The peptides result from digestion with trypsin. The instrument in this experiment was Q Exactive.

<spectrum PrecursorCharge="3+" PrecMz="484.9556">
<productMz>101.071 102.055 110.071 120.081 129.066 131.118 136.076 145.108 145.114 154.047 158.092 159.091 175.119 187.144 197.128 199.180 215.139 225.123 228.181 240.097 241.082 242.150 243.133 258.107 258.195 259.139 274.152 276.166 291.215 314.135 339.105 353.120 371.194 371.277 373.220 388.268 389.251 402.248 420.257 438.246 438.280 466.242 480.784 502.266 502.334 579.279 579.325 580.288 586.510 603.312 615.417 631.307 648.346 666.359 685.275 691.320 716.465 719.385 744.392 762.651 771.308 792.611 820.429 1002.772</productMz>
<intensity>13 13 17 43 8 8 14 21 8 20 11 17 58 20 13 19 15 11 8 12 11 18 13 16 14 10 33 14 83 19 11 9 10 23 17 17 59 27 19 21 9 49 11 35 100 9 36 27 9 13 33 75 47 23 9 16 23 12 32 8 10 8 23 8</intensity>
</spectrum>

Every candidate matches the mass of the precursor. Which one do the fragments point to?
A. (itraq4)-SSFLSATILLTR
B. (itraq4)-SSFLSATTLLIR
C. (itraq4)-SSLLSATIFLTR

Result: A, (itraq4)-SSFLSATILLTR. Match counts for b and y ions: 9 for A, 6 for B and 3 for C.

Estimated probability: 99%
Ions assigned: 120.081 (imm. F); 145.108 (tag ion); 158.092 (y1-NH3); 175.119 (y1); 259.139 (y2-NH3); 276.166 (y2); 389.251 (y3); 438.246 (a3); 466.242 (b3); 502.334 (y4); 579.325 (b4); 615.417 (y5); 648.346 (b5-H2O); 666.359 (b5); 716.465 (y6); 719.385 (b6-H2O); 820.429 (b7-H2O)